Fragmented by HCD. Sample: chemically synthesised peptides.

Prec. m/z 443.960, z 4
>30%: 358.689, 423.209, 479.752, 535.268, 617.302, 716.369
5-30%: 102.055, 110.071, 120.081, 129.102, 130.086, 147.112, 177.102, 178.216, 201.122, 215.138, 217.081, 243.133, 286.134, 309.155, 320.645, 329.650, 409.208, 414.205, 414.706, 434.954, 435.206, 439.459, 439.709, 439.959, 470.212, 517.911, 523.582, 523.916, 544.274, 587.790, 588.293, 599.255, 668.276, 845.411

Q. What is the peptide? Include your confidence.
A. GFHQESELEVHAFDK (confidence 99%)

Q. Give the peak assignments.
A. 147.112 is y1 | 409.208 is y3 | 617.302 is y5 | 309.155 is y5^2 | 716.369 is y6 | 358.689 is y6^2 | 845.411 is y7 | 423.209 is y7^2 | 479.752 is y8^2 | 544.274 is y9^2 | 587.790 is y10^2 | 435.206 is y11^3 | 523.582 is y13^3 | 470.212 is b4 | 599.255 is b5 | 129.102 is y1-18 | 130.086 is y1-17 | 414.205 is y7-18^2 | 535.268 is y9-18^2 | 668.276 is b6-18 | 177.102 is a2 | 439.459 is parent-18^4 | 215.138 is int. EL-28 | 217.081 is int. ES | 243.133 is int. EL | 102.055 is imm. E | 110.071 is imm. H | 120.081 is imm. F | 414.706 is y7-18^2 M+1 | 439.709 is parent-18^4 M+1 | 439.959 is parent-18^4 M+2 | 523.916 is y13^3 M+1 | 588.293 is y10^2 M+1

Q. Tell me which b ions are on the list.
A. b4 and b5.

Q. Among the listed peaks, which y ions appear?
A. y1, y3, y5, y6, y7, y8, y9, y10, y11 and y13.

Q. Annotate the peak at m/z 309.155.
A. The m/z 309.155 peak is y5^2, meaning the last 5 residues (HAFDK), charge 2+.